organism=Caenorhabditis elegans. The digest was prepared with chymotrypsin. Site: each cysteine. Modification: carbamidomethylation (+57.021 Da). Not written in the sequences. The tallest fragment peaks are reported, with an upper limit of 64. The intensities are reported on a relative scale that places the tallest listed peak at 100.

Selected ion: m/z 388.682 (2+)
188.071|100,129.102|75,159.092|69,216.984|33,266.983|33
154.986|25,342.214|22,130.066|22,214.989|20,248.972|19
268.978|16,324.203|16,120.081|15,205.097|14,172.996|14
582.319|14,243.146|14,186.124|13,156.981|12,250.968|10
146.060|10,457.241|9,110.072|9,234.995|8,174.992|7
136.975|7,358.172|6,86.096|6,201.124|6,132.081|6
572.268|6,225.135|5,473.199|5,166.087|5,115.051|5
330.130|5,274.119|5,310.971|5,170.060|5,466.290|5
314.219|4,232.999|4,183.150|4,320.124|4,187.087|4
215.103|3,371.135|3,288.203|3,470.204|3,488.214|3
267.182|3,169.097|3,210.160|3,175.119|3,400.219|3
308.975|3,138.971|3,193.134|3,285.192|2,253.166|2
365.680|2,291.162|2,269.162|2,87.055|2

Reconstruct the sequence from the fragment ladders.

The precursor's neutral mass is 775.349 Da, given m/z 388.682 and charge 2+.

Start at 1.007 (a proton) and follow the b series from the N-terminus:
b? 115.051: +114.044 = tentatively N, or G + G
b? 243.146: +128.095 = K
b? 342.214: +99.068 = V
b? 457.241: +115.027 = D
b? 572.268: +115.027 = D
Subtracting water and the last b ion from MH+: 186.08 = W

The steps fix {114.044}KVDDW, where a mass stands for residues that they leave open.

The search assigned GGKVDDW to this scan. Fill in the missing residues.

114.044: GG, 114.043 by calculation
The peptide's calculated mass is 775.350 Da.

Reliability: 0.99
What each peak is: {"87.055": "a2", "115.051": "b2", "159.092": "imm. W", "187.087": "y1-H2O", "205.097": "y1", "225.135": "b3-H2O", "243.146": "b3", "285.192": "GKV internal", "314.219": "a4", "320.124": "y2", "324.203": "b4-H2O", "330.130": "VDD internal", "342.214": "b4", "400.219": "GKVD internal", "457.241": "b5", "572.268": "b6"}